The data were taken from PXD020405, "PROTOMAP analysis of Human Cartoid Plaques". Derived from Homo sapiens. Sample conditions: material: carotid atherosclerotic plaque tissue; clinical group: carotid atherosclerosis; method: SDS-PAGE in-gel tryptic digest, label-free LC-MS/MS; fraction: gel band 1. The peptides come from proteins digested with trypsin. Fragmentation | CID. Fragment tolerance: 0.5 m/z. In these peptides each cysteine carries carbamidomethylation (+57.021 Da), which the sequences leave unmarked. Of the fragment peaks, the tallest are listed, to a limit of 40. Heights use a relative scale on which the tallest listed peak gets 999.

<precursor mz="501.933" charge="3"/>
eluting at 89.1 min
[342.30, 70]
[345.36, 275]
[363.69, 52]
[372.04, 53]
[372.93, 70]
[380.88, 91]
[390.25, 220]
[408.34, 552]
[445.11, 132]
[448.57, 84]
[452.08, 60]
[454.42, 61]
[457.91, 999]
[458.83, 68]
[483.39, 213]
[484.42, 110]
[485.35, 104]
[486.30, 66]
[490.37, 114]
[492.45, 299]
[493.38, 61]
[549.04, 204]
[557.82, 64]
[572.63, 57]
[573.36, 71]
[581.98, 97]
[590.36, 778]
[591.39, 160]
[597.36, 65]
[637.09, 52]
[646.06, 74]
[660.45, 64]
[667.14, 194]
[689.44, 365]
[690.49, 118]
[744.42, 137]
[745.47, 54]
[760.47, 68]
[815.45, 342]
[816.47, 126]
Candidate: ELM[Oxidation]ILKEQNNQK
Conf.: probable, 85%
Runners-up: anything else (outside chance, 15%)
Matched intensity: 16%
Bonds covered: 3 of 11
Taxon: Homo sapiens
Ion assignments: b8-18(2+) or y8-18(2+) at 492.45; b3 at 390.25; b6 at 744.42; y7(2+) at 445.11; y6(2+) at 380.88; y6 at 760.47; y9(2+) at 557.82; b6 isotope at 745.47